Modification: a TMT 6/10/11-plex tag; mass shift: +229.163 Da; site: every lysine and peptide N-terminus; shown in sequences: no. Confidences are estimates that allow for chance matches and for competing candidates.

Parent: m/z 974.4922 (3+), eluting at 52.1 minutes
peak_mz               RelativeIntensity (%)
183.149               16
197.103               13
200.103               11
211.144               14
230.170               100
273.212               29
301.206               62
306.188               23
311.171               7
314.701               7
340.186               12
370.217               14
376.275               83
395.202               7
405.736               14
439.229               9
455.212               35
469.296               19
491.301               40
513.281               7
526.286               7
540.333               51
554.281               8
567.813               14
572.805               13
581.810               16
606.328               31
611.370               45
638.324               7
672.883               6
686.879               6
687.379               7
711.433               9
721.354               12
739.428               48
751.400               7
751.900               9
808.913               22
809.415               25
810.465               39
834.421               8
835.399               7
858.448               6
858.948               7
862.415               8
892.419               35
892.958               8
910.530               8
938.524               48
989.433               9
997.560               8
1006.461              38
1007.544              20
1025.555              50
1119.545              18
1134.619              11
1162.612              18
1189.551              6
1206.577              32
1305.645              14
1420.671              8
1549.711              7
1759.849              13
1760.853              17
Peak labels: y1 +K = 376.28, y2 +D = 491.30, y3 +D = 606.33, y4 +D = 721.35, y5 +N = 835.40, y6 +G = 892.42, y7 +N = 1006.46, y8 +L = 1119.55, y9 +S = 1206.58, y10 +V = 1305.65, y11 +D = 1420.67, y12 +E = 1549.71, y14 +PL = 1759.85, b1 +A = 301.21, b3 +PA = 469.30, b4 +A = 540.33, b5 +A = 611.37, b6 +Q = 739.43, b7 +A = 810.47, b8 +Q = 938.52, b9 +S = 1025.56, b10 +H = 1162.61, b10²⁺ = 581.81, b12²⁺ +PL = 686.88, b13²⁺ +E = 751.40, b14²⁺ +D = 808.91, b15²⁺ +V = 858.45, y7-NH3 = 989.43, y9-NH3 = 1189.55, b9-H2O = 1007.54, b10-H2O²⁺ = 572.81, b16-H2O²⁺ = 892.96, a1 = 273.21, a6 = 711.43, a8 = 910.53, a9 = 997.56, a10 = 1134.62, int. PL-CO = 183.15, int. AQ = 200.10, int. PL = 211.14, int. PAAA = 311.17, int. PLE = 340.19, int. PAAAQ = 439.23, int. PLED = 455.21, int. PLEDV = 554.28, whole tag = 230.17, b12²⁺ isotope = 687.38, b13²⁺ isotope = 751.90, b14²⁺ isotope = 809.42, b15²⁺ isotope = 858.95, y14 isotope = 1760.85
Putative peptide: APAAAQAQSHPLEDVSLNGNDDDK
Probability: 0.99
Theoretical neutral mass: 2920.4568 Da; Explained intensity: 90%; Backbone bonds with an ion: 21 of 23; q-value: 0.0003; Observed mass: 2920.455 Da; Order not shown by the fragments: P2-A3, P11-L12

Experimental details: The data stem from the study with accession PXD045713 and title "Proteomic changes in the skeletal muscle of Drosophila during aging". The origin of the sample is Drosophila melanogaster. Enzymatic digestion was performed using trypsin. Instrument and fragmentation method: Orbitrap Fusion, HCD.